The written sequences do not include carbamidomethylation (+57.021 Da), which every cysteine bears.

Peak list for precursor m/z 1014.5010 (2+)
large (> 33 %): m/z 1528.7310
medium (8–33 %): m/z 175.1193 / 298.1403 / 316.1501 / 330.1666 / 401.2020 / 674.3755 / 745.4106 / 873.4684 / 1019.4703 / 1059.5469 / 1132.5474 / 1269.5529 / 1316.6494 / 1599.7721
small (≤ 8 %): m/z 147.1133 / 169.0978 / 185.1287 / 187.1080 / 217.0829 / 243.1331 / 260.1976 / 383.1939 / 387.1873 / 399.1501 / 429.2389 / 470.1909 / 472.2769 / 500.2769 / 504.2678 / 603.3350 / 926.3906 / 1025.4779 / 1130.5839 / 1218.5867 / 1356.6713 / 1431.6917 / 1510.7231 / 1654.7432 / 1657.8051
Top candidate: VSELAPDGEAWQAAVEDLK (very high)
PTMs: none
Elemental formula: C89H138N22O32
Monoisotopic mass: 2026.9848 Da
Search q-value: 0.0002
Order not shown by the fragments: V1-S2, G8-E9, E16-D17
Peaks accounted for: 147.1133 is y1; 169.0978 is b2-18; 185.1287 is LA internal; 187.1080 is b2; 217.0829 is SE internal; 243.1331 is EL internal; 260.1976 is y2; 298.1403 is b3-18; 316.1501 is b3; 330.1666 is SEL internal; 399.1501 is PDGE internal; 401.2020 is SELA internal; 429.2389 is b4; 470.1909 is PDGEA internal; 472.2769 is a5; 500.2769 is b5; 504.2678 is y4; 603.3350 is y5; 674.3755 is y6; 745.4106 is y7; 873.4684 is y8; 1059.5469 is y9; 1130.5839 is y10; 1316.6494 is y12; 1431.6917 is y13; 1510.7231 is y14-18; 1528.7310 is y14; 1599.7721 is y15

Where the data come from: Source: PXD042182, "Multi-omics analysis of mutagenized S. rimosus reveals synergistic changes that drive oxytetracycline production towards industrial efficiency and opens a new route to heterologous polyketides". The specimen is from Streptomyces rimosus subsp. rimosus. The sample: material: cells. Digestion of the proteins employed trypsin. Note that the instrument was Q Exactive HF. Fragment m/z values are singly charged equivalents where a charge could be assigned, and as recorded otherwise.